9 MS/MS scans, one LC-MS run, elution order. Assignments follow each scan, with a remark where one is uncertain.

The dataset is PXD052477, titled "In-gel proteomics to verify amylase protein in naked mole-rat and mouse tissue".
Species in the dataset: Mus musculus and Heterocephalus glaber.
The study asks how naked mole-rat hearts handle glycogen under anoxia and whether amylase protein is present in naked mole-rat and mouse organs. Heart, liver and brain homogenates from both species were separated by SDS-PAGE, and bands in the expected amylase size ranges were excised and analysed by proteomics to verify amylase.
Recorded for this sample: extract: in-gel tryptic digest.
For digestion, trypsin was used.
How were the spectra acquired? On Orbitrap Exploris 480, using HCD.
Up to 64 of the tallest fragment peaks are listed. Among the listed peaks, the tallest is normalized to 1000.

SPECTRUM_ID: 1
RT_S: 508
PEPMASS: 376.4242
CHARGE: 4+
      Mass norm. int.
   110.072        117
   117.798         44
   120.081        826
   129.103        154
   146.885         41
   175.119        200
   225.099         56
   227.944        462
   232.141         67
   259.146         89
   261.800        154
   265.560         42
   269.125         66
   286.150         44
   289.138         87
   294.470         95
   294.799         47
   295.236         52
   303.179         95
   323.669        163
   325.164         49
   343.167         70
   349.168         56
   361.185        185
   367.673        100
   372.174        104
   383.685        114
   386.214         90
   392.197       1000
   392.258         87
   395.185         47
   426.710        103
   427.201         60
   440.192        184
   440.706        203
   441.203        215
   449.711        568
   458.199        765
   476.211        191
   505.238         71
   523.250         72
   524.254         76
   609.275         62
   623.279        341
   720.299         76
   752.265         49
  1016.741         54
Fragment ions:
- y(6)(2+), 392.197
- imm F, 120.081
- b(4), 458.199
- y(7)(2+), 449.711
- y(7)-NH3(2+), 441.203
- y(7)-H2O(2+), 440.706
- y(1), 175.119
- y(3), 361.185
- b(4)-H2O, 440.192
- y(5)(2+), 323.669
- y(6)(3+), 261.800
- imm H, 110.072
- y(6)-NH3(2+), 383.685
- precursor-NH3(4+), 372.174
- y(4)(2+), 259.146
- b(6), 720.299
- y(8)(2+), 523.250
- b(3), 343.167
- b(2)-NH3, 269.125
- y(10)(2+), 609.275
- y(8)(3+), 349.168
- b(3)-H2O, 325.164
- b(2), 286.150
Peptide call: ERGDFN[Deamidated]HERGER - 0.99

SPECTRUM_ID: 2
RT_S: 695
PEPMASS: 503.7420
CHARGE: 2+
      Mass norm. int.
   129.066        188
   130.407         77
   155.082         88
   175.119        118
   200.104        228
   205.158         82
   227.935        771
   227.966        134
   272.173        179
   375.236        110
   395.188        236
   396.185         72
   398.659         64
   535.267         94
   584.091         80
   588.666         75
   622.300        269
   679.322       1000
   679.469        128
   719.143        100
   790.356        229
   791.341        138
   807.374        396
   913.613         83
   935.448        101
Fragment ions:
- y(6), 679.322
- y(7), 807.374
- y(5), 622.300
- y(7)-H2O(2+), 395.188
- y(7)-NH3, 790.356
- b(3), 200.104
- b(2), 129.066
- y(1), 175.119
- y(3), 375.236
- y(9), 935.448
- y(4), 535.267
Peptide call: AGAQGSC[Carbamidomethyl]SLR - 0.99

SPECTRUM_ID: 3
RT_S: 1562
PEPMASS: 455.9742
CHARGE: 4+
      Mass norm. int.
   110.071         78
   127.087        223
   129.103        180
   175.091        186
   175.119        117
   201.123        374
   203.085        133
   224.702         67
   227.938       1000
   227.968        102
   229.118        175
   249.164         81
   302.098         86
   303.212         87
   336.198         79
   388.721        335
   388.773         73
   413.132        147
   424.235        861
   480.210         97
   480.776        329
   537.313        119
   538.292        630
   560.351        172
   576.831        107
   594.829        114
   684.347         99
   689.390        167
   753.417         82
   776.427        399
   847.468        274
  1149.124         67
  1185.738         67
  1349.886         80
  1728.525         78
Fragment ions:
- y(7)(2+), 424.235
- y(9)(2+), 538.292
- y(6), 776.427
- internal-ID-CO, 201.123
- y(6)(2+), 388.721
- y(8)(2+), 480.776
- y(7), 847.468
- a(2), 175.091
- internal-ID, 229.118
- y(4), 560.351
- y(5), 689.390
- b(2), 203.085
- y(1), 175.119
- y(10)(2+), 594.829
- y(2), 303.212
- internal-EN[Deamidated]G, 302.098
- y(5)-H2O(2+), 336.198
Peptide call: AMEN[Deamidated]GEIDLASEEKKR - 0.90

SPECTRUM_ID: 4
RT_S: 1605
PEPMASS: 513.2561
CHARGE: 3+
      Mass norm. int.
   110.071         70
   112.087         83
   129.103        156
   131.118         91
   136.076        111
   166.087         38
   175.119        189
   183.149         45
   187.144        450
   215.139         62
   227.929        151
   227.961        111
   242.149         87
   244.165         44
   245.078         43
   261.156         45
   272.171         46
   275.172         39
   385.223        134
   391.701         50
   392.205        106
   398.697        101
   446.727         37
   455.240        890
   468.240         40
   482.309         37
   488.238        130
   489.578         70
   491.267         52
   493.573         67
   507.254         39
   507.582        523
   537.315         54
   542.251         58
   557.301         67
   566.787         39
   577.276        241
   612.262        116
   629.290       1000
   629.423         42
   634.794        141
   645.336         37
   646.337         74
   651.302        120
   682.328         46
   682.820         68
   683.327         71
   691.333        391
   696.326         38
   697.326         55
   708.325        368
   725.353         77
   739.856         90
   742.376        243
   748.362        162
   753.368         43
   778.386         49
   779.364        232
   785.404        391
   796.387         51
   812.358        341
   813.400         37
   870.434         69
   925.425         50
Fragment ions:
- b(5), 629.290
- y(7)(2+), 455.240
- precursor-NH3(3+), 507.582
- y(11)(2+), 691.333
- y(5)-NH3, 708.325
- b(6), 742.376
- y(9)(2+), 577.276
- y(6)-NH3, 779.364
- y(1), 175.119
- y(10)(2+), 634.794
- b(3), 385.223
- y(3)-NH3, 488.238
- y(4)-NH3, 651.302
- b(5)-NH3, 612.262
- imm Y, 136.076
- y(6)(2+), 398.697
- internal-LAG, 242.149
- imm R-NH3, 112.087
- y(5), 725.353
- y(11)-NH3(2+)+i, 683.327
- b(8), 870.434
- y(11)-NH3(2+), 682.820
- y(6), 796.387
- b(11)(2+), 682.328
- internal-DE, 245.078
- precursor-H2O(3+), 507.254
- b(7), 813.400
- y(7)-NH3(2+), 446.727
Peptide call: RLDEDLAGYC[Propionamide]RR - 0.75

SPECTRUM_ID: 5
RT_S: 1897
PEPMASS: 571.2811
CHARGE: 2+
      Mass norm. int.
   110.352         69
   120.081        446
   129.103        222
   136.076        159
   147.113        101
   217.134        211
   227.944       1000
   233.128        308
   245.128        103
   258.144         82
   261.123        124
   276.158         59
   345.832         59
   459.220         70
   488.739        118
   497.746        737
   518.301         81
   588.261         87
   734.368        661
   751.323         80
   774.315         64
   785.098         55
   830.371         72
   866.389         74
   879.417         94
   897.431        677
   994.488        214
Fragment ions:
- y(8)(2+), 497.746
- y(7), 897.431
- y(6), 734.368
- imm F, 120.081
- internal-PY-CO, 233.128
- y(1)-H2O, 129.103
- y(8), 994.488
- a(2), 217.134
- imm Y, 136.076
- internal-PY, 261.123
- y(8)-H2O(2+), 488.739
- b(2), 245.128
- y(1), 147.113
- y(7)-H2O, 879.417
- y(2)-H2O, 258.144
- internal-SENK, 459.220
- y(2), 276.158
Peptide call: FPYSENKEK - 0.99

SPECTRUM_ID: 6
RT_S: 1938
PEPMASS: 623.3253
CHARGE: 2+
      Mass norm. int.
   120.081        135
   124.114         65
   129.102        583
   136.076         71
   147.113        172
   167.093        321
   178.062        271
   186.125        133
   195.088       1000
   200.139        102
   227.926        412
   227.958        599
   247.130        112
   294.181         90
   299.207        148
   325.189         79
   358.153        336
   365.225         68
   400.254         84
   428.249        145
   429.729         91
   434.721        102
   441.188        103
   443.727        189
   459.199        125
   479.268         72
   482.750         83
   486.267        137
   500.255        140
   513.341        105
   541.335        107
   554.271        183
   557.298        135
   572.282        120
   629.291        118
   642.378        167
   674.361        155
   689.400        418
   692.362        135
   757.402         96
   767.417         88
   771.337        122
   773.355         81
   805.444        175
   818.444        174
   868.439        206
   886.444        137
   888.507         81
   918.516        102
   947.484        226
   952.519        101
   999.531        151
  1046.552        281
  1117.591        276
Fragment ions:
- b(2), 195.088
- b(3), 358.153
- a(2), 167.093
- b(8)-H2O, 868.439
- b(8)(2+), 443.727
- b(5)-H2O, 554.271
- b(9), 999.531
- internal-IGK, 299.207
- internal-IGKE, 428.249
- b(8), 886.444
- b(4), 459.199
- b(5), 572.282
- y(2), 247.130
- b(4)-H2O, 441.188
- b(8)-H2O(2+), 434.721
- b(7), 757.402
- internal-TIGK, 400.254
- y(8), 888.507
- imm Y, 136.076
Peptide call: GHYTIGKEIID - 0.90

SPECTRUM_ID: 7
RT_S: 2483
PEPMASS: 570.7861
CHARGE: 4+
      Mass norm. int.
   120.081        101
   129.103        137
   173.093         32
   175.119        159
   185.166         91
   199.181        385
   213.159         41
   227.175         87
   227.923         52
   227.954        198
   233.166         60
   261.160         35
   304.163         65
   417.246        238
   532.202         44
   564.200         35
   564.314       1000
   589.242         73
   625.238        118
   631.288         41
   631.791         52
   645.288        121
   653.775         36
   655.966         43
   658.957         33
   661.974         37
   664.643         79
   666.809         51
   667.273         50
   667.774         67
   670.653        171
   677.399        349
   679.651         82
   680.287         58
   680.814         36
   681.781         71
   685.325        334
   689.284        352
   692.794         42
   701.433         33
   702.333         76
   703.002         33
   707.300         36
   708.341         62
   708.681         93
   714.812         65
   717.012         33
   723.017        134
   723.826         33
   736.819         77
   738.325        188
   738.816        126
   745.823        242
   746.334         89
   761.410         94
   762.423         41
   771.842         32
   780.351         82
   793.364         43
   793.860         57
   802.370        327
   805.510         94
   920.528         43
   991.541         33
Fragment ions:
- y(4), 564.314
- a(2), 199.181
- y(5), 677.399
- y(19)(3+), 685.325
- b(16)(2+), 802.370
- y(3), 417.246
- y(1), 175.119
- y(20)(3+), 723.017
- imm F, 120.081
- b(2), 227.175
- y(2), 304.163
- internal-IF-CO, 233.166
- b(16)-NH3(2+), 793.860
- y(7), 920.528
- b(16)-H2O(2+), 793.364
- internal-PTTPE[Cation:Ca], 564.200
- internal-IF, 261.160
Peptide call: IIAEGANGPTTPEADKIFLER plus a calcium ion in place of two protons (+37.947 Da), site not determined - 0.40

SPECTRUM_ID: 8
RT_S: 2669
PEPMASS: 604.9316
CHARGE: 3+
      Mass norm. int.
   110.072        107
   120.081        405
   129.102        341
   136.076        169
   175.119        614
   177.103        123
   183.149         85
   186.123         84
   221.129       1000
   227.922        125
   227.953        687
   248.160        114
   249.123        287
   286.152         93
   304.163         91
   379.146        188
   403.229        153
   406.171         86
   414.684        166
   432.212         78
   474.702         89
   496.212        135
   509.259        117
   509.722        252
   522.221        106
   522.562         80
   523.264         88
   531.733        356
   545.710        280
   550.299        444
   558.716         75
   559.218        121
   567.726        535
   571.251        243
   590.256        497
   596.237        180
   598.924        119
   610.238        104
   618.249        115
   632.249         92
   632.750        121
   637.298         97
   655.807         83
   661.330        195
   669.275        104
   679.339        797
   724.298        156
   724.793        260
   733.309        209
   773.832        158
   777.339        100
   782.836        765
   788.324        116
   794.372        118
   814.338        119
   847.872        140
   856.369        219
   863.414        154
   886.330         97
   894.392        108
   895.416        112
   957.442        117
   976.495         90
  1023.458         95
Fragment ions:
- a(2), 221.129
- y(5), 679.339
- y(12)(2+), 782.836
- y(1), 175.119
- y(4), 550.299
- imm F, 120.081
- b(2), 249.123
- y(11)-NH3(2+), 724.793
- y(13)(3+), 571.251
- y(13)(2+), 856.369
- y(11)(2+), 733.309
- y(5)-H2O, 661.330
- imm Y, 136.076
- y(12)-H2O(2+), 773.832
- y(11)-H2O(2+), 724.298
- y(3), 403.229
- precursor-H2O(3+), 598.924
- y(6), 794.372
- y(7), 957.442
- y(10)(2+), 669.275
- y(6)-NH3, 777.339
- y(2)-H2O, 286.152
- y(2), 304.163
Peptide call: TFVQENVYDEFVER + a calcium ion in place of two protons (+37.947 Da) (site open) - 0.90

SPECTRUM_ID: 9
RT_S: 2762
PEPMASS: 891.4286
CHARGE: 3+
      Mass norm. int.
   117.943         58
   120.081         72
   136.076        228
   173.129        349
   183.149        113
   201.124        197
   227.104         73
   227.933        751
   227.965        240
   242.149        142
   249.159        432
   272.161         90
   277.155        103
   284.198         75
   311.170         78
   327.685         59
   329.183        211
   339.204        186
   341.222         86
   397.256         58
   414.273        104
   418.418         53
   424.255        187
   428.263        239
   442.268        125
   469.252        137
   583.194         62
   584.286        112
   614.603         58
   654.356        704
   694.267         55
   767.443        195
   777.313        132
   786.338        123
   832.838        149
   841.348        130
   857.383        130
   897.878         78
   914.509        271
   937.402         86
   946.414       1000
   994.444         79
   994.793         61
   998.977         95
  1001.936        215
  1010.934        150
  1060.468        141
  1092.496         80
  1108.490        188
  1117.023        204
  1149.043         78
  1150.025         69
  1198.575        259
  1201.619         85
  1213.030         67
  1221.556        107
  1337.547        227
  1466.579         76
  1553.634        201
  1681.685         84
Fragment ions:
- y(6), 654.356
- a(2), 249.159
- y(8), 914.509
- y(21)(2+), 1198.575
- y(4), 428.263
- imm Y, 136.076
- y(7), 767.443
- b(11), 1221.556
- b(2), 277.155
- y(10), 1201.619
- b(10), 1092.496
- y(20)(2+), 1149.043
- imm F, 120.081
- y(6)(2+), 327.685
Peptide call: YIVDADDRSGEYSC[Propionamide]IFLPEPVGR - 0.35